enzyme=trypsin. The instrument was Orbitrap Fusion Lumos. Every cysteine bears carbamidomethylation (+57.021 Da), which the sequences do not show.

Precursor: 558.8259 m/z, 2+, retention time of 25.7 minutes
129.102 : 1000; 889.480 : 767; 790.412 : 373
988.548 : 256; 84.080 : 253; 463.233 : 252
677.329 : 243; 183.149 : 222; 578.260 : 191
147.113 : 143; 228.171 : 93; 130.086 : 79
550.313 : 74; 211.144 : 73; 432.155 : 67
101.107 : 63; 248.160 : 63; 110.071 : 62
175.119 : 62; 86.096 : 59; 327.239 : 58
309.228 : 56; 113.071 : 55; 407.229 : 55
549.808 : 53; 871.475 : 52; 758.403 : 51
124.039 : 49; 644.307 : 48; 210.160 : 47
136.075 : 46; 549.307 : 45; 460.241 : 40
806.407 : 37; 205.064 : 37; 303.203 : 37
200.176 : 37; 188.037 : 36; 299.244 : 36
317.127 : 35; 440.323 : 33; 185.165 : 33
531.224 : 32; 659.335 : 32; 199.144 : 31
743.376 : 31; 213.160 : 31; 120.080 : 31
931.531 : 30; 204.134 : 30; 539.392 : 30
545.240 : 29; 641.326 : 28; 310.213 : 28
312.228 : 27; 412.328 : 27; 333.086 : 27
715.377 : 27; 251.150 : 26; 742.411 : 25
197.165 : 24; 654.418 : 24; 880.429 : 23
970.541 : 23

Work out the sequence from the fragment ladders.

The precursor sits at m/z 558.8259 with charge 2+, so the neutral mass is 1115.637 Da.

y ladder from the C-terminus, baseline water + proton = 19.018:
y1 147.113: +128.095 = K
y 303.203: +156.090 = possibly R, or G + V
y 463.233: +160.030 = C(+57.02)
y 578.260: +115.027 = D
y 677.329: +99.069 = V
y 790.412: +113.083 = L/I
y 889.480: +99.068 = V
y 988.548: +99.068 = V
End of the y ladder to MH+: 128.10 = K

b ladder, starting at 1.007 for a proton, read from the N-terminus:
b2 228.171: +227.164 = possibly K + V
b3 327.239: +99.068 = V
b4 440.323: +113.084 = L/I
b5 539.392: +99.069 = V
b6 654.418: +115.026 = D
b8 871.475: +217.057 = possibly C(+57.02) + G
b9 970.541: +99.066 = V
Gap between the last b ion and the whole peptide (MH+, less water): 128.09 = K

Across the two ladders, b 871.475 to the complement of y 303.203: 57.03 = G

The peptide assignment is KVVLVDCGVK, for which the calculated mass is 1115.637 Da. The masses do not tell L from I, so that choice is not read from the ladders.

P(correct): 99%
Fragment annotation: imm K-NH3 = 84.080 | imm L/I = 86.096 | a1 = 101.107 | y1-H2O = 129.102 | y1-NH3 = 130.086 | y1 = 147.113 | VL-CO internal = 185.165 | VV internal = 199.144 | a2 = 200.176 | b2-H2O = 210.160 | b2-NH3 = 211.144 | VL internal = 213.160 | b2 = 228.171 | a3 = 299.244 | y3 = 303.203 | b3-H2O = 309.228 | b3-NH3 = 310.213 | VVL internal = 312.228 | CGV internal = 317.127 | b3 = 327.239 | DCG internal = 333.086 | a4 = 412.328 | VDCG internal = 432.155 | b4 = 440.323 | y4 = 463.233 | b5 = 539.392 | precursor-NH3^2 = 550.313 | y5 = 578.260 | b6 = 654.418 | y6 = 677.329 | y7 = 790.412 | b8 = 871.475 | y8 = 889.480 | b9 = 970.541 | y9 = 988.548
Looks chimeric with: KGDLTGSVLAM(ox)KPDTK, 3+, precursor 559.63. Ions: y2 = 248.160 | y4 = 460.241 | b7 = 659.335 | b8 = 758.403 | y7 = 806.407